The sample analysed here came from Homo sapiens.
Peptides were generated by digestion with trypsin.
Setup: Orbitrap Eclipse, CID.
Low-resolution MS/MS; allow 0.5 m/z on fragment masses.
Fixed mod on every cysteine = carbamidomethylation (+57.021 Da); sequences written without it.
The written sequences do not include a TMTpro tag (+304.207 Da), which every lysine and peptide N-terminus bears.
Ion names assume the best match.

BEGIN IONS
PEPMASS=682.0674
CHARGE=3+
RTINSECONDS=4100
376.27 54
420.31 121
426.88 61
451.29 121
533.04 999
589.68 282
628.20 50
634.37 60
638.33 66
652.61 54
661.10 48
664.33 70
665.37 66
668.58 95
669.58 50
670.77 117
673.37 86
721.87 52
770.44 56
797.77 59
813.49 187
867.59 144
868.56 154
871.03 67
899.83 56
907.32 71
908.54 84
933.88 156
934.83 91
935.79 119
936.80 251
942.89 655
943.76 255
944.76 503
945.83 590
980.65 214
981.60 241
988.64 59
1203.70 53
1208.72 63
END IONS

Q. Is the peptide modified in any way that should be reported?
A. Yes. What should be reported: dioxidation on W8.

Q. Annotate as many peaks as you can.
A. 533.04 [b4++]; 589.68 [b5++]; 980.65 [y5]; 867.59 [y4]; 451.29 [y1]; 420.31 [b1]; 638.33 [b6++]; 426.88 [b2++]; 797.77 [b8++]; 770.44 [y3]

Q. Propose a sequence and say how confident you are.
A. DKPDLPTW(diox)K
How sure: 90%

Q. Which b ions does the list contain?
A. b1, b2, b4, b5, b6 and b8.

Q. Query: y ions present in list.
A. y1, y3, y4 and y5.